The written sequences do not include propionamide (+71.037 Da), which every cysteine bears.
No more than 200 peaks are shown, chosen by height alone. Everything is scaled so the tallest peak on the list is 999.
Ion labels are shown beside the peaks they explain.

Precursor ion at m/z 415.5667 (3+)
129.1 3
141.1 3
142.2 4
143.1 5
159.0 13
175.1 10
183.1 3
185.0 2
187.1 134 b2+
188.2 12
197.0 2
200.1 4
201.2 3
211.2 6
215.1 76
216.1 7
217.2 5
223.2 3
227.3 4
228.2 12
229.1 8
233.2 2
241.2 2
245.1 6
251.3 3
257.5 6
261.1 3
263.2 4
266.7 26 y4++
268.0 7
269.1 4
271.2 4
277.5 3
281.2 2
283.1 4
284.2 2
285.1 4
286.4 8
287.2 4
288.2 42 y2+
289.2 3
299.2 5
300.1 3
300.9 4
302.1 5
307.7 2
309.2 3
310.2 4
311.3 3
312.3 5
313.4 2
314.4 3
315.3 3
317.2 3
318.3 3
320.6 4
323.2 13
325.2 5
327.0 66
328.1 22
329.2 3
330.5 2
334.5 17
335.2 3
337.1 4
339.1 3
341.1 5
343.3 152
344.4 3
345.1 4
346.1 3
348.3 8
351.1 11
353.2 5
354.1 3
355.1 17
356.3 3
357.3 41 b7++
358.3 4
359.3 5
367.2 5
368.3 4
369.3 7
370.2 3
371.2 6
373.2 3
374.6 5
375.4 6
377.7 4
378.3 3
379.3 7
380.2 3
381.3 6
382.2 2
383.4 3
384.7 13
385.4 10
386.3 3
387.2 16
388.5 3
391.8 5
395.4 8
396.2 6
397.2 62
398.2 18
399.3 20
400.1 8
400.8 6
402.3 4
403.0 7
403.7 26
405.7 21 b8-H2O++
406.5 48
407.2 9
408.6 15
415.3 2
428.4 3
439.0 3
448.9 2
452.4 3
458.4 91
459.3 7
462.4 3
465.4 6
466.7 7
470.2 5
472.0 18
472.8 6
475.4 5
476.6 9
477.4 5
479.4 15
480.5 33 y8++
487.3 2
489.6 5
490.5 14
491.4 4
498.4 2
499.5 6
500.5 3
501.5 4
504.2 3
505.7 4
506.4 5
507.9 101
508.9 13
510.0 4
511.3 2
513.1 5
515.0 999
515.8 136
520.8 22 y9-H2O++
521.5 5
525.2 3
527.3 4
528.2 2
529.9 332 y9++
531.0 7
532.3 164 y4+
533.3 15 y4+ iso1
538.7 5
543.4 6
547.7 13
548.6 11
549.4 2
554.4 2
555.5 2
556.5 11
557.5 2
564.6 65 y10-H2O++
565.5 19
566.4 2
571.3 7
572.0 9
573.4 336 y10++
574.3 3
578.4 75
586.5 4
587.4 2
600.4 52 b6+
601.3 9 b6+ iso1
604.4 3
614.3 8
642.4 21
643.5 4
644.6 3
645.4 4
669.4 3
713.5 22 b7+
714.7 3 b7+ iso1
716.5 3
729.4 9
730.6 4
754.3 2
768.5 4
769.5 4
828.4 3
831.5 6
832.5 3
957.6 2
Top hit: VSVKDALDEIR
Match confidence: 99%
Modified residues: none; Error: +0.8 ppm; Cleavages seen: 6 of 10; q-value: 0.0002; Residues whose order the peaks leave open: K4-A6, D8-E9, I10-R11

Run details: Sample details: run type: fraction series; organism: Methanosaeta and Candidatus Velamenicoccus archaeovorus (enrichment culture); material: cells; medium: methanogenic medium with limonene as carbon source; extract: 10 000 S pellet (10kS cells); fraction: gel slice 02. Digestion enzyme: trypsin. Mass spectrometer LTQ Orbitrap Velos, fragmentation CID. Fragments were measured at unit resolution, so match them within 0.5 m/z.